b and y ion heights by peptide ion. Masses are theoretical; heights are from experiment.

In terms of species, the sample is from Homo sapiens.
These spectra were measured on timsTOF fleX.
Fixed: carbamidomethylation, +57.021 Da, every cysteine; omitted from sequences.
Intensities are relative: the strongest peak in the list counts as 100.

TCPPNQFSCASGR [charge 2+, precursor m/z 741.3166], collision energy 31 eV
550.24[100] y5+
637.27[100] y6+
784.34[50] y7+
845.36[78] b7+
912.40[93] y8+
1123.49[52] y10+
1220.55[48] y11+
1250.49[54] b11+

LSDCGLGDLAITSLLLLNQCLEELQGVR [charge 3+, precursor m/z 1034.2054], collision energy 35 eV
459.27[80] y4+
533.20[66] b5+
572.35[76] y5+
701.39[80] y6+
703.31[75] b7+
830.44[31] y7+
943.52[62] y8+
1002.46[55] b10+
1103.55[13] y9+
1115.54[100] b11+
1345.65[28] y11+

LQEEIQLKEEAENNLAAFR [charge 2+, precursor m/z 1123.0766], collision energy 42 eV
500.24[100] b4+
577.35[77] y5+
691.39[63] y6+
741.38[58] b6+
854.46[77] b7+
934.47[77] y8+
1240.64[71] b10+

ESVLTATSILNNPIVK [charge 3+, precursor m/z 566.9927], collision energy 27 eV
316.15[56] b3+
499.31[66] y9++
530.28[19] b5+
570.36[44] y5+
684.40[45] y6+
702.37[55] b7+
789.40[34] b8+
797.49[100] y7+
910.57[28] y8+

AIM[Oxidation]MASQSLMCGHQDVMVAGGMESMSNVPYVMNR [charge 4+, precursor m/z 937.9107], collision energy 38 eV
420.20[70] y3+
534.24[34] b5+
682.33[44] y5+
779.39[100] y6+
878.46[79] y7+
1079.53[70] y9+

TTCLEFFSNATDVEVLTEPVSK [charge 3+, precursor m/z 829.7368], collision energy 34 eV
476.22[79] b4+
559.31[65] y5+
773.44[46] y7+
872.51[65] y8+
1100.62[88] y10+
1215.65[100] y11+
1272.56[62] b11+

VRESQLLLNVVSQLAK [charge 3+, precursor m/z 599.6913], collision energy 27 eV
413.74[100] b7++
470.28[57] b8++
472.25[37] b4+
546.32[48] y5+
576.84[62] b10++
599.38[57] y11++
600.31[19] b5+
645.39[54] y6+
713.39[54] b6+
744.46[45] y7+
826.48[49] b7+
858.50[29] y8+
939.56[26] b8+
971.59[19] y9+
1053.61[7] b9+

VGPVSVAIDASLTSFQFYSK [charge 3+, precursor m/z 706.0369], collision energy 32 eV
353.22[33] b4+
440.25[25] b5+
453.72[53] y7++
504.25[16] y8++
539.32[61] b6+
544.28[41] y4+
604.30[6] y10++
610.36[20] b7+
672.34[44] y5+
723.44[16] b8+
789.40[27] y14++
819.40[44] y6+
838.47[30] b9+
882.45[35] y16++
906.44[70] y7+
909.50[42] b10+
980.51[22] y18++
996.54[59] b11+
1007.48[100] y8+
1009.02[18] y19++
1109.62[18] b12+
1120.57[30] y9+
1207.60[7] y10+
1278.64[26] y11+